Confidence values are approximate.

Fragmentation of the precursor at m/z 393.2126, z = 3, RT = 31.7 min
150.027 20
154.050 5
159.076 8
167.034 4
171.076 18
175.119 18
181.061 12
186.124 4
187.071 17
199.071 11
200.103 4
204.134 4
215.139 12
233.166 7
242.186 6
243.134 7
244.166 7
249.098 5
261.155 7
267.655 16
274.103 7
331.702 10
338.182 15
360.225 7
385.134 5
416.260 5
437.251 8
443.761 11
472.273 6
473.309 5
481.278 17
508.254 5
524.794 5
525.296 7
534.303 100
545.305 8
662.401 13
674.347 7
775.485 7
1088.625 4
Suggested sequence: ESGEIKPVYR
Match confidence: 0.99
Molecular formula: C52H84N14O17
Calculated monoisotopic mass: 1176.6139 Da
Precursor mass error: +1.8 ppm
Cleavages seen: 9 of 9
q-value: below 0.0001
Protein match: Threonine--tRNA ligase (thrS, O67583)
Neutral mass: 1176.616 Da
Matched peaks:
150.027 20 unknown
154.050 5 unknown
159.076 8 internal-GE-CO
167.034 4 unknown
171.076 18 unknown
175.119 18 y1
181.061 12 unknown
186.124 4 unknown
187.071 17 internal-GE
199.071 11 b2-H2O
200.103 4 unknown
204.134 4 unknown
215.139 12 internal-EI-CO
233.166 7 unknown
242.186 6 internal-IK
243.134 7 internal-EI
244.166 7 unknown
249.098 5 unknown
261.155 7 unknown
267.655 16 y4++
274.103 7 b3
331.702 10 y5++
338.182 15 y2
360.225 7 unknown
385.134 5 b4-H2O
416.260 5 unknown
437.251 8 y3
443.761 11 y7-H2O++
472.273 6 y8-H2O++
473.309 5 unknown
481.278 17 y8++
508.254 5 unknown
524.794 5 y9++
525.296 7 unknown
534.303 100 y4
545.305 8 unknown
662.401 13 y5
674.347 7 unknown
775.485 7 y6
1088.625 4 unknown

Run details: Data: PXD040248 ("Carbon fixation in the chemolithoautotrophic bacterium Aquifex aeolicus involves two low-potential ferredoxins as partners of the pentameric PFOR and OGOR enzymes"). Species of origin: Aquifex aeolicus. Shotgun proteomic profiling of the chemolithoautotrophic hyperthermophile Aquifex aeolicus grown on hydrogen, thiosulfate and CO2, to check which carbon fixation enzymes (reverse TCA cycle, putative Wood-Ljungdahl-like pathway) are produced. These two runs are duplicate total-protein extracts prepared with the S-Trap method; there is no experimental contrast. enzyme=trypsin. These are HCD spectra acquired on Q Exactive.